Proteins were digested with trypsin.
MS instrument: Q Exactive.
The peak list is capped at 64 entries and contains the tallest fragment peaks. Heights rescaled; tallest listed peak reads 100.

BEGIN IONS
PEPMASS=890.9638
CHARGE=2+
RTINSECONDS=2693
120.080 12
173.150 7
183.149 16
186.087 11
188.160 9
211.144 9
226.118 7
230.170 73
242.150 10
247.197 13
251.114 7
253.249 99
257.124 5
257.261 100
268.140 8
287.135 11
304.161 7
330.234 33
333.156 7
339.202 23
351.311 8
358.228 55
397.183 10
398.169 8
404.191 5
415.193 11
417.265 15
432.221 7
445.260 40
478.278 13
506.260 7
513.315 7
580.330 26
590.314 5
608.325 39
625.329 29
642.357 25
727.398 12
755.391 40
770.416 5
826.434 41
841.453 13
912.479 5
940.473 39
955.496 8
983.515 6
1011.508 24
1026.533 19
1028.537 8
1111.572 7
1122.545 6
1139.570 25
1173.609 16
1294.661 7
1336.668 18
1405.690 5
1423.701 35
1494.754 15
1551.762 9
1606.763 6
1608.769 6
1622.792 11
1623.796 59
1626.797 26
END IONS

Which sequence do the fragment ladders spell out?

Converting the precursor at m/z 890.9638 (2+) to neutral mass gives 1779.913 Da.

y series, C-terminal residue first, counted from water plus a proton (19.018):
y2 304.161: +285.143 = a gap, perhaps E + R, or V + W
y3 432.221: +128.060 = Q
y5 642.357: +210.136 = a gap, perhaps L/I + P
y6 770.416: +128.059 = Q
y7 841.453: +71.037 = A
y8 955.496: +114.043 = N
y9 1026.533: +71.037 = A
y10 1173.609: +147.076 = F
y11 1336.668: +163.059 = Y
y12 1423.701: +87.033 = S
Subtract the last y ion from the whole peptide (MH+): 357.22 = Q with the terminal +229.16

b ladder from the N-terminus, baseline proton = 1.007:
b1 358.228: +357.221 = Q with the terminal +229.16
b2 445.260: +87.032 = S
b3 608.325: +163.065 = Y
b4 755.391: +147.066 = F
b5 826.434: +71.043 = A
b6 940.473: +114.039 = N
b7 1011.508: +71.035 = A
b8 1139.570: +128.062 = Q

Sequence with mass gaps: (tmt)-QSYFANAQ[210.136]Q[285.143].

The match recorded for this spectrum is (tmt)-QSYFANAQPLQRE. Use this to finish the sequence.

210.136 = PL (calculated 210.137)
285.143 = RE (calculated 285.144)
The whole peptide comes to 1779.911 Da, against 1779.913 measured.

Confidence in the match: 99%
Fragment matches:
304.161	y2+
432.221	y3+
642.357	y5+
770.416	y6+
841.453	y7+
955.496	y8+
1026.533	y9+
1173.609	y10+
1336.668	y11+
1423.701	y12+
358.228	b1+
445.260	b2+
608.325	b3+
755.391	b4+
826.434	b5+
940.473	b6+
1011.508	b7+
1139.570	b8+
287.135	y2-NH3+
415.193	y3-NH3+
625.329	y5-NH3+
1405.690	y12-H2O+
590.314	b3-H2O+
1122.545	b8-NH3+
330.234	a1+
417.265	a2+
580.330	a3+
727.398	a4+
912.479	a6+
983.515	a7+
1111.572	a8+
183.149	internal PL-CO
186.087	internal AN
211.144	internal PL
226.118	internal QP
242.150	internal LQ
257.124	internal ANA
333.156	internal FAN
339.202	internal QPL
398.169	internal SYF
404.191	internal FANA
120.080	immonium F
230.170	whole tag